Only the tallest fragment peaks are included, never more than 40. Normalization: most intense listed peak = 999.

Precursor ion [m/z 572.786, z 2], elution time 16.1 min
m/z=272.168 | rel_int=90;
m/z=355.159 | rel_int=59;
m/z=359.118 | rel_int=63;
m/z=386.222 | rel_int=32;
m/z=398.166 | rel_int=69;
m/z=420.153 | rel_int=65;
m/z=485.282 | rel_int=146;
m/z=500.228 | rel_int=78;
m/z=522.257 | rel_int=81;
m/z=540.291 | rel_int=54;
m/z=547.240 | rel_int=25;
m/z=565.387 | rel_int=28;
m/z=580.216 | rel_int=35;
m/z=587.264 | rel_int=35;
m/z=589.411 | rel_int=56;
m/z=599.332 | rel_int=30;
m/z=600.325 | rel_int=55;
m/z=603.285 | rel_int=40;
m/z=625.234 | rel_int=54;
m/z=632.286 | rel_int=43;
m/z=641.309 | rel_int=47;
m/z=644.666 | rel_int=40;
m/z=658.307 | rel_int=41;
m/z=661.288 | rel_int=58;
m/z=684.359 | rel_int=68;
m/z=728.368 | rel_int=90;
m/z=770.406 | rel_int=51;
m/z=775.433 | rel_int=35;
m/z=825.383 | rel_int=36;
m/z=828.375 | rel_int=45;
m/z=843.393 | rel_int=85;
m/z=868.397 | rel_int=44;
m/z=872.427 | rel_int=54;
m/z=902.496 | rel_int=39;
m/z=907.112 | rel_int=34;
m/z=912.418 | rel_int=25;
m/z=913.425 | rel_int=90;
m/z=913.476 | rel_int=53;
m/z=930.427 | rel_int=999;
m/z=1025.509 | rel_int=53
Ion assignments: y2 (272.168); y4 (485.282); y5 (599.332); y6 (728.368); y7 (843.393); y8 (930.427); y9 2+ (522.257); y7-H2O (825.383); y8-H2O (912.418); y9-H2O (1025.509); int DEN (359.118)
Sequence: TLSDENVNPR
Estimated confidence: 0.99
PTMs: none; Molecular formula: C46H77N15O19; Calculated mass: 1143.5520 Da; Observed mass: 1143.557 Da

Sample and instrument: This sample is of Flavobacterium johnsoniae origin. Conditions of this sample: medium: CYE medium. Proteolytic enzyme: trypsin. Mass spectrometer: timsTOF Pro.